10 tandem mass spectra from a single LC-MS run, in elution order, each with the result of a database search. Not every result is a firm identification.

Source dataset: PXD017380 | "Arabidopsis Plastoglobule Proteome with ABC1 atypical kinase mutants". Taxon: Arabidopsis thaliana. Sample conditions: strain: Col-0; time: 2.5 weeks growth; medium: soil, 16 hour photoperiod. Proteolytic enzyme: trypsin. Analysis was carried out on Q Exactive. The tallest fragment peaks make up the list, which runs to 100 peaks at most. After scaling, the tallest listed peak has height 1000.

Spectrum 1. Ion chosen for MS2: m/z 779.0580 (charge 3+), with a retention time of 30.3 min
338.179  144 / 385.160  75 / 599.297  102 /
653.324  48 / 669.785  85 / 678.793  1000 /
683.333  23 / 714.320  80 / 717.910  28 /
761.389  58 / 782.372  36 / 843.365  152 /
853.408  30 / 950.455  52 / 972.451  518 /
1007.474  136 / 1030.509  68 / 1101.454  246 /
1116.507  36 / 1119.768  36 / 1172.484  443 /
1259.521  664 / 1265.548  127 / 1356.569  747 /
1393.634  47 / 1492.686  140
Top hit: IYNPQVKVQEEGPAESLDYR
Assignment confidence: fairly high
Alternatives: none
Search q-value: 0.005
Assigned peaks: 338.179 = y2+, 653.324 = y5+, 782.372 = y6+, 853.408 = y7+, 950.455 = y8+, 1007.474 = y9+, 1265.548 = y11+, 1393.634 = y12+, 1492.686 = y13+

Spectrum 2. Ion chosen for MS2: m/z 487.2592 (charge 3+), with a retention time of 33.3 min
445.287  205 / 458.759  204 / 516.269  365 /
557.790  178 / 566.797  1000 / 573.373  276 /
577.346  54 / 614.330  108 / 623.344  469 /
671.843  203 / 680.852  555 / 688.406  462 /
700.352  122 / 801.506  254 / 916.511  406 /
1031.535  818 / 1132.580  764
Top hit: VDLTDDLDKLQGK
Assignment confidence: high
Alternatives: none
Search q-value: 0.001
Assigned peaks: 573.373 = y5+, 688.406 = y6+, 916.511 = y8+, 458.759 = y8++, 1031.535 = y9+, 516.269 = y9++, 1132.580 = y10+, 566.797 = y10++, 623.344 = y11++, 680.852 = y12++, 557.790 = y10-H2O++, 614.330 = y11-H2O++, 671.843 = y12-H2O++

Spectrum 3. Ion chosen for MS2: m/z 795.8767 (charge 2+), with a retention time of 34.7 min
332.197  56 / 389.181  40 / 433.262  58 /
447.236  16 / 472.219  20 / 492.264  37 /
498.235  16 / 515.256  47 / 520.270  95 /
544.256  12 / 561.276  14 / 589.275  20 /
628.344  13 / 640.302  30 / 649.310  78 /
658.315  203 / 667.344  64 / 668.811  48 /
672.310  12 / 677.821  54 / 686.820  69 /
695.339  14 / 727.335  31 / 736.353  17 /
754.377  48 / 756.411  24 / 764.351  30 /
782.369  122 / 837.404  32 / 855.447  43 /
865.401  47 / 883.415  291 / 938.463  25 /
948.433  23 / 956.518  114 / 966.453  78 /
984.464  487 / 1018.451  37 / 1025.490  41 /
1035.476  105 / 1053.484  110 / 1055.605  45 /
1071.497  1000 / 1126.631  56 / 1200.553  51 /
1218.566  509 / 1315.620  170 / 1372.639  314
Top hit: FAGPFSTTS[+27.9949]FSTNAK
Assignment confidence: medium
Alternatives: FAGPFSTT[+27.9949]SFSTNAK, very low
Positional isomers that this scan does not fully resolve.
Assigned peaks, assuming the first: 332.197 = y3+, 520.270 = y5+, 667.344 = y6+, 782.369 = y7+, 883.415 = y8+, 984.464 = y9+, 1218.566 = y11+, 1315.620 = y12+, 658.315 = y12++, 1372.639 = y13+, 686.820 = y13++, 764.351 = y7-H2O+, 865.401 = y8-H2O+, 966.453 = y9-H2O+, 1200.553 = y11-H2O+, 649.310 = y12-H2O++, 677.821 = y13-H2O++, 589.275 = b6-H2O+, 1053.484 = b10-H2O+, 389.181 = int. GPFS

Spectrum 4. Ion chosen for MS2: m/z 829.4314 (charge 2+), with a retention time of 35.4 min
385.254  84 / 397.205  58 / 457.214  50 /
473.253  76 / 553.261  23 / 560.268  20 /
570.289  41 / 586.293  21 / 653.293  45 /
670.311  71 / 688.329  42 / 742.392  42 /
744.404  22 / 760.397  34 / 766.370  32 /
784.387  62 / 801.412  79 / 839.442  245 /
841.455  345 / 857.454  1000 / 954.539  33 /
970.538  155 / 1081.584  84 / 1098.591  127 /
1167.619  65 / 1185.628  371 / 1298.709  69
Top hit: TSGNLSQIPP[+15.9949]FDIPR
Assignment confidence: low
Alternatives: TSGNLSQIP[+15.9949]PFDIPR, very low
Positional isomers that this scan does not fully resolve.
Assigned peaks, assuming the first: 385.254 = y3+, 760.397 = y6+, 857.454 = y7+, 970.538 = y8+, 1098.591 = y9+, 1185.628 = y10+, 1298.709 = y11+, 560.268 = b6+, 688.329 = b7+, 801.412 = b8+, 742.392 = y6-H2O+, 839.442 = y7-H2O+, 1167.619 = y10-H2O+, 670.311 = b7-H2O+, 784.387 = b8-NH3+

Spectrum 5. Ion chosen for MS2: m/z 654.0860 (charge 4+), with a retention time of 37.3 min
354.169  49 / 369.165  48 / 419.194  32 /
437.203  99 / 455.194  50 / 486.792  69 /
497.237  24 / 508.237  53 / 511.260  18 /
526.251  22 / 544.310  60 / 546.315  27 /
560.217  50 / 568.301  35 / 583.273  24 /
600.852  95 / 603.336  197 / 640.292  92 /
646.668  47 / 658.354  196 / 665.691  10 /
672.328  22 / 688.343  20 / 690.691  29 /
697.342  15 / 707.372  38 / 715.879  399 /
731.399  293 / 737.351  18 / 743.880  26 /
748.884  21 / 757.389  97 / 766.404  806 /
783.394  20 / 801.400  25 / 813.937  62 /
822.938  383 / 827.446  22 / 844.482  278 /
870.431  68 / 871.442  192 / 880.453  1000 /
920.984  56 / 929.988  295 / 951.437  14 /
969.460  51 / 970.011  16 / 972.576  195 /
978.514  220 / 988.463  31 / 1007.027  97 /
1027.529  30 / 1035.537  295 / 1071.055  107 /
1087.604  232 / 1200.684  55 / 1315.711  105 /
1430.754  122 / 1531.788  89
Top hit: ELETAGGPVDLTDDLDKLQGK[+57.0215]WR
Assignment confidence: medium
Alternatives: none
Assigned peaks: 546.315 = y3+, 603.336 = y4+, 731.399 = y5+, 844.482 = y6+, 972.576 = y7+, 486.792 = y7++, 1087.604 = y8+, 544.310 = y8++, 1200.684 = y9+, 600.852 = y9++, 1315.711 = y10+, 658.354 = y10++, 1430.754 = y11+, 715.879 = y11++, 1531.788 = y12+, 766.404 = y12++, 511.260 = y12+++, 822.938 = y13++, 880.453 = y14++, 929.988 = y15++, 978.514 = y16++, 1007.027 = y17++, 1035.537 = y18++, 690.691 = y18+++, 1071.055 = y19++, 969.460 = b10+, 827.446 = y6-NH3+, 707.372 = y11-NH3++, 757.389 = y12-H2O++, 813.937 = y13-H2O++, 871.442 = y14-H2O++, 920.984 = y15-H2O++, 970.011 = y16-NH3++, 354.169 = b3-H2O+, 526.251 = b5-H2O+, 583.273 = b6-H2O+, 640.292 = b7-H2O+, 737.351 = b8-H2O+, 951.437 = b10-H2O+

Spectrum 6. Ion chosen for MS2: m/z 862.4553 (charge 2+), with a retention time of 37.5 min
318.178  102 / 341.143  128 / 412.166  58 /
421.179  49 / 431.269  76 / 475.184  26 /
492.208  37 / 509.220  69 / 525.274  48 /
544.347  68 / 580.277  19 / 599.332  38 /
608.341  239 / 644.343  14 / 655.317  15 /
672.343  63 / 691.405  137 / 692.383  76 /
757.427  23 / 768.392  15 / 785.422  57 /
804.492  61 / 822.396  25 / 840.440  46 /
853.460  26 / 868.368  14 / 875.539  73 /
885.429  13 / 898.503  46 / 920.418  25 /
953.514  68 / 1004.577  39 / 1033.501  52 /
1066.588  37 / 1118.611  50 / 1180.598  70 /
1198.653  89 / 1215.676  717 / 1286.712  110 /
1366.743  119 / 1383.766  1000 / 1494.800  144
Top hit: NPT[+27.9949]PAPNEALFLLNGK
Assignment confidence: low
Alternatives: [+27.9949]-NPTPAPNEALFLLNGK, very low
Positional isomers that this scan does not fully resolve.
Assigned peaks, assuming the first: 318.178 = y3+, 431.269 = y4+, 544.347 = y5+, 691.405 = y6+, 804.492 = y7+, 875.539 = y8+, 1004.577 = y9+, 1118.611 = y10+, 1215.676 = y11+, 608.341 = y11++, 1286.712 = y12+, 1383.766 = y13+, 692.383 = y13++, 341.143 = b3+, 920.418 = b9+, 1033.501 = b10+, 1198.653 = y11-NH3+, 599.332 = y11-H2O++, 1366.743 = y13-NH3+, 1494.800 = y14-H2O+, 421.179 = b4-NH3+, 492.208 = b5-NH3+, 853.460 = precursor-H2O++, 580.277 = int. PAPNEA

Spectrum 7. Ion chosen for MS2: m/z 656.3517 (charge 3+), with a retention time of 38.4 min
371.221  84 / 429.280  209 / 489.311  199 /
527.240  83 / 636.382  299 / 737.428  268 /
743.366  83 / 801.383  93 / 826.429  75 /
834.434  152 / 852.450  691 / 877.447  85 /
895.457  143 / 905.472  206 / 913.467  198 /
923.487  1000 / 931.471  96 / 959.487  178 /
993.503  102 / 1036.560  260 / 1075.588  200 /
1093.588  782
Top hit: SLSTSSPTLGLADTFTQLK
Assignment confidence: fairly high
Alternatives: none
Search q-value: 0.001
Assigned peaks: 489.311 = y4+, 636.382 = y5+, 737.428 = y6+, 852.450 = y7+, 923.487 = y8+, 1036.560 = y9+, 1093.588 = y10+, 931.471 = b10+, 834.434 = y7-H2O+, 905.472 = y8-H2O+, 1075.588 = y10-H2O+, 743.366 = b8-H2O+, 913.467 = b10-H2O+

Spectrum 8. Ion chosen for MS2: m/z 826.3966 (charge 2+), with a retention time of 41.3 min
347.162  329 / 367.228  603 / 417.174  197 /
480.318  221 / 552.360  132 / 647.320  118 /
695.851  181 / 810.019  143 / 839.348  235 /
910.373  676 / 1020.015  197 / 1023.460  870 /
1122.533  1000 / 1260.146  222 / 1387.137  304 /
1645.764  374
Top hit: DFPGIVIAEESEW[+31.9898]K
Assignment confidence: very low
Alternatives: none
Assigned peaks: 839.348 = y6+, 910.373 = y7+, 1023.460 = y8+, 1122.533 = y9+, 417.174 = b4+, 480.318 = int. PGIVI

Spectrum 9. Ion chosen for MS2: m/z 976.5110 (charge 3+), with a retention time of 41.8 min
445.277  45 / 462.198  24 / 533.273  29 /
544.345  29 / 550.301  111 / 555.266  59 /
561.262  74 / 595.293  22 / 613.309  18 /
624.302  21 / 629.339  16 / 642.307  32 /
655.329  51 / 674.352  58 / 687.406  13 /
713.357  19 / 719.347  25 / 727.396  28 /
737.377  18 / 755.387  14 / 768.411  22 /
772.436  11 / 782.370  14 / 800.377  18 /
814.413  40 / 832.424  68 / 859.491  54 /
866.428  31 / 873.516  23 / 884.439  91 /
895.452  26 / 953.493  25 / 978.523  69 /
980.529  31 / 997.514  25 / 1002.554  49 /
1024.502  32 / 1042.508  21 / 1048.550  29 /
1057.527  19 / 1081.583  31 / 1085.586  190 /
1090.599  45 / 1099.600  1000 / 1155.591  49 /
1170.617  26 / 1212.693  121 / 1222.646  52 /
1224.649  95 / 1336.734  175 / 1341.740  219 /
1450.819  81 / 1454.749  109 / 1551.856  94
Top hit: FEQGVIGTPQLTDSIEIPESVE[+14.0157]VLGQK
Assignment confidence: medium
Alternatives: FEQGVIGTPQLTDSIEIPE[+14.0157]SVEVLGQK, very low
Positional isomers that this scan does not fully resolve.
Assigned peaks, assuming the first: 445.277 = y4+, 544.345 = y5+, 687.406 = y6+, 873.516 = y8+, 1002.554 = y9+, 1099.600 = y10+, 550.301 = y10++, 1212.693 = y11+, 1341.740 = y12+, 1048.550 = y19++, 462.198 = b4+, 561.262 = b5+, 674.352 = b6+, 832.424 = b8+, 1057.527 = b10+, 1170.617 = b11+, 1081.583 = y10-H2O+, 1224.649 = y23-H2O++, 713.357 = b7-H2O+, 814.413 = b8-H2O+, 533.273 = a5+, 642.307 = int. PQLTDS, 655.329 = int. PESVE[+14.0157]V

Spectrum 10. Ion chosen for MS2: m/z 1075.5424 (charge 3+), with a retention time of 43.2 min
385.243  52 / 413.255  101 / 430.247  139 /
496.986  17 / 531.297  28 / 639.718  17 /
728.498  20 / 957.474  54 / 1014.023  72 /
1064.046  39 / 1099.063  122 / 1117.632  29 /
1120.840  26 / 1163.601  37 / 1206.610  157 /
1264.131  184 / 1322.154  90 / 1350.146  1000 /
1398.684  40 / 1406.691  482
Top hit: LAEVIGDDSQAVIC[+57.0215]ATGFR[+14.0157]PGFDIFTPWK
Assignment confidence: very low
Alternatives: LAEVIGDDSQAVIC[+57.0215]ATGFRPGFD[+14.0157]IFTPWK, very low
Positional isomers that this scan does not fully resolve.
Assigned peaks, assuming the first: 430.247 = y3+, 531.297 = y4+, 957.474 = y16++, 1014.023 = y17++, 1099.063 = y19++, 1206.610 = y21++, 1264.131 = y22++, 1350.146 = y24++, 1406.691 = y25++